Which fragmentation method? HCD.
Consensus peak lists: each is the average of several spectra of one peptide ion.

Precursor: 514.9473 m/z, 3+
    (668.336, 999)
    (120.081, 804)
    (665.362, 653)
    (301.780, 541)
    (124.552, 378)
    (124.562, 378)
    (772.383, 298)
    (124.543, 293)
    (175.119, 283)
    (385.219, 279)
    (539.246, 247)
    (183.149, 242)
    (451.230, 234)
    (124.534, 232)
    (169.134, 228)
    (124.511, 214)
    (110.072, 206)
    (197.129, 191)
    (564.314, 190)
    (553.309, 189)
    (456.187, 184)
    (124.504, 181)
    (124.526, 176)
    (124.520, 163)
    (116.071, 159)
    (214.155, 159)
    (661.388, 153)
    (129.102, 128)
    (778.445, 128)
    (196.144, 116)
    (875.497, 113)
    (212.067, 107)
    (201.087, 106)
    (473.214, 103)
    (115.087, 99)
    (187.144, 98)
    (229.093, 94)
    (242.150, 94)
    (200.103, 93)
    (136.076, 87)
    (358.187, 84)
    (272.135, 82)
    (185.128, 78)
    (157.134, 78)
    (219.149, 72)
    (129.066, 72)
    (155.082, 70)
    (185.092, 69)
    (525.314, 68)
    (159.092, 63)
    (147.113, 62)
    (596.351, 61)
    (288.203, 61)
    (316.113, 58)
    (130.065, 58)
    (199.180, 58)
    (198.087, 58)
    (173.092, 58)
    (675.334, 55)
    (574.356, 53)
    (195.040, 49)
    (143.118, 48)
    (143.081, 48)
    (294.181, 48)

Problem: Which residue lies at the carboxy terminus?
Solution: R, that is, arginine.

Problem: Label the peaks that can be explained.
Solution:
m/z 175.119: y1 +R
m/z 451.230: y3 +FE
m/z 564.314: y4 +L
m/z 665.362: y5 +T
m/z 778.445: y6 +L
m/z 875.497: y7 +P
m/z 272.135: b2 +RD
m/z 385.219: b3 +L
m/z 553.309: b5 +PA
m/z 668.336: b6 +D
m/z 525.314: a5
m/z 120.081: imm(F)

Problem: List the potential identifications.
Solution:
1. RDLPADPLTLFER (very strong)

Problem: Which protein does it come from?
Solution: Pyridoxine/pyridoxamine 5'-phosphate oxidase (pdxH, P0AFI7), residues 25 to 37.

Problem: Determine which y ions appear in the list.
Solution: y1, y3, y4, y5, y6 and y7.

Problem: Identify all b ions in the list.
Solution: b2, b3, b5 and b6.